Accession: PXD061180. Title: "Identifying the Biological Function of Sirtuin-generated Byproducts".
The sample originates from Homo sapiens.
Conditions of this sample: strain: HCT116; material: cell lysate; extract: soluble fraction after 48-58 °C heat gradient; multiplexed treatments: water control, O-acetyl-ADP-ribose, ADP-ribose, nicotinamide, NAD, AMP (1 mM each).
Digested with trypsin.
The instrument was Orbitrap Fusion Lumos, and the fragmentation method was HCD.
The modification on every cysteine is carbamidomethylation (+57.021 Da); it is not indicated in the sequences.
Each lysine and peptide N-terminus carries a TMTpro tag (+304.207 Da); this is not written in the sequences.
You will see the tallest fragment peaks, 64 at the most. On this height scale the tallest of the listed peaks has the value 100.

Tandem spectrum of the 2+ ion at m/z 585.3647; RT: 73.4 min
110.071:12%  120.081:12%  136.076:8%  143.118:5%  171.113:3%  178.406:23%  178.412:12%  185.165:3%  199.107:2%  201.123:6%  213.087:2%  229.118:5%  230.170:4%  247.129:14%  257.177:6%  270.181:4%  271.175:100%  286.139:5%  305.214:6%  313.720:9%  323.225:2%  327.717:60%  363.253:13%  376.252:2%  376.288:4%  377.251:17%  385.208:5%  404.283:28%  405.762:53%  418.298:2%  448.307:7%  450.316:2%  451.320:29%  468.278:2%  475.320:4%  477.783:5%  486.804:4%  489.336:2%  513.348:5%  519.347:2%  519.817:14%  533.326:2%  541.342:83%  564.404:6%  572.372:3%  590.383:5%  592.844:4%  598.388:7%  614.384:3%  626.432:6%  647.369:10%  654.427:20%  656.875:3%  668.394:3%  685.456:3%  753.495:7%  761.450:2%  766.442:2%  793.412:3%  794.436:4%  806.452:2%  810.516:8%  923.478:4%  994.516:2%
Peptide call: VHLVGIDI 0.99
Cleavages seen: 7 of 7
Order not fixed by the main ion series: none
Peak annotations: 541.34 b2, 405.76 b5++, 404.28 b1, 654.43 b3, 377.25 b4++, 519.82 b7++, 247.13 y2, 110.07 imm(H), 810.52 b5, 753.50 b4, 626.43 a3, 305.21 intact tag, 286.14 internal GID, 385.21 internal VGID, 229.12 y2-H2O, 513.35 a2, 376.29 a1, 270.18 internal LVG, 766.44 y7